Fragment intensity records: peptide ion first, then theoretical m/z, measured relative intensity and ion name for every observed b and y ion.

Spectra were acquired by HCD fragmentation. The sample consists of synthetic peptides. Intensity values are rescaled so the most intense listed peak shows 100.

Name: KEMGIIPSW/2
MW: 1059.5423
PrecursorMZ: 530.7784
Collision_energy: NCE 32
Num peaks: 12
205.0972 43 y1
258.1448 11 b2
292.1292 53 y2
389.1819 100 y3
389.1853 100 b3
446.2068 4 b4
502.2660 18 y4
559.2908 49 b5
672.3715 83 y6
672.3749 83 b6
769.4277 5 b7
856.4597 18 b8

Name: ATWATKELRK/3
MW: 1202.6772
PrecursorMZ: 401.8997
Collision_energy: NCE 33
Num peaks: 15
147.1128 62 y1
173.0921 40 b2
303.2139 7 y2
337.2214 15 y5^2+
359.1714 10 b3
387.7452 36 y6^2+
416.2980 44 y3
423.2638 79 y7^2+
516.3035 74 y8^2+
529.2931 18 b9^2+
545.3406 95 y4
566.8273 28 y9^2+
673.4355 53 y5
774.4832 86 y6
845.5203 100 y7

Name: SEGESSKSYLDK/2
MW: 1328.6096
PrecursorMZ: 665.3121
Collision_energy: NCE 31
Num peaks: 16
147.1128 35 y1
217.0819 49 b2
262.1397 26 y2
274.1034 30 b3
375.2238 15 y3
403.1460 7 b4
464.2427 13 y8^2+
557.2748 100 y10^2+
621.7961 15 y11^2+
625.3192 11 y5
753.4141 9 y6
840.4462 21 y7
927.4782 40 y8
1068.4844 14 b10
1113.5422 55 y10
1183.5114 17 b11

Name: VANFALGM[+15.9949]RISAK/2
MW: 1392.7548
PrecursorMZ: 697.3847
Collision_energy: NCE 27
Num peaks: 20
147.1128 74 y1
171.1128 18 b2
218.1499 17 y2
285.1557 54 b3
305.1819 29 y3
432.2242 16 b4
503.2613 25 b5
555.3104 36 y10^2+
612.3319 100 y11^2+
616.3453 17 b6
647.8505 35 y12^2+
721.4025 8 y6
778.4240 71 y7
891.5081 63 y8
962.5452 59 y9
1089.5874 8 b10
1109.6135 14 y10
1176.6194 10 b11
1223.6565 21 y11
1247.6565 40 b12

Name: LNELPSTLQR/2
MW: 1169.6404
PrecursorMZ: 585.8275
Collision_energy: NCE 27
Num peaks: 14
175.1190 7 y1
228.1343 62 b2
303.1775 3 y2
351.2007 6 y6^2+
357.1768 100 b3
407.7427 1 y7^2+
416.2616 2 y3
470.2609 16 b4
517.3093 2 y4
529.2855 1 y9^2+
604.3413 4 y5
701.3940 96 y6
814.4781 7 y7
943.5208 7 y8